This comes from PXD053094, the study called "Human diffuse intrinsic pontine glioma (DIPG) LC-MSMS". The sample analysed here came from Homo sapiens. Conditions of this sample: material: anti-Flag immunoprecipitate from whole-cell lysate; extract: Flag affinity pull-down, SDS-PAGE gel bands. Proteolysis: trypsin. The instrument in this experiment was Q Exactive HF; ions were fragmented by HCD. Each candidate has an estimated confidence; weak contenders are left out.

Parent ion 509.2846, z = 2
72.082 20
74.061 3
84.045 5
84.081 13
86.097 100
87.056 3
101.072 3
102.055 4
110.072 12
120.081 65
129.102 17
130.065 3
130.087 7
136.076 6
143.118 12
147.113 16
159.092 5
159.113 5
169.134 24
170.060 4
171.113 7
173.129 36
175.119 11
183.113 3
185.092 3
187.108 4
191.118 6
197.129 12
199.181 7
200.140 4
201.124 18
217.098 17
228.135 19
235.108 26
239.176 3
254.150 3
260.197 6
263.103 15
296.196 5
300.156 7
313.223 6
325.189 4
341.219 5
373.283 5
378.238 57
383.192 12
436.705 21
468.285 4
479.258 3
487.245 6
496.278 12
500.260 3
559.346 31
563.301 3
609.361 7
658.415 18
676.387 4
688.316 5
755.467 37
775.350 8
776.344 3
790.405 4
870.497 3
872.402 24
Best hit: FDPVGEILK, very high, 99%
Intensity explained: 63% | Organism: Homo sapiens | Precursor neutral mass: 1016.555 Da
Matched peaks:
72.082 20 V immonium
74.061 3 ?
84.045 5 E-H2O immonium
84.081 13 K-NH3 immonium
86.097 100 L/I immonium
87.056 3 ?
101.072 3 ?
102.055 4 E immonium
110.072 12 ?
120.081 65 F immonium
129.102 17 y1-H2O
130.065 3 ?
130.087 7 y1-NH3
136.076 6 ?
143.118 12 ?
147.113 16 y1
159.092 5 ?
159.113 5 ?
169.134 24 PV-CO internal
170.060 4 ?
171.113 7 ?
173.129 36 ?
175.119 11 ?
183.113 3 ?
185.092 3 ?
187.108 4 ?
191.118 6 ?
197.129 12 PV internal
199.181 7 ?
200.140 4 ?
201.124 18 ?
217.098 17 ?
228.135 19 ?
235.108 26 a2
239.176 3 ?
254.150 3 PVG internal
260.197 6 y2
263.103 15 b2
296.196 5 ?
300.156 7 GEI internal
313.223 6 ?
325.189 4 ?
341.219 5 ?
373.283 5 y3
378.238 57 y7++
383.192 12 PVGE internal
436.705 21 ?
468.285 4 ?
479.258 3 ?
487.245 6 ?
496.278 12 PVGEI internal
500.260 3 ?
559.346 31 y5
563.301 3 ?
609.361 7 PVGEIL internal
658.415 18 y6
676.387 4 ?
688.316 5 ?
755.467 37 y7
775.350 8 ?
776.344 3 ?
790.405 4 ?
870.497 3 y8
872.402 24 ?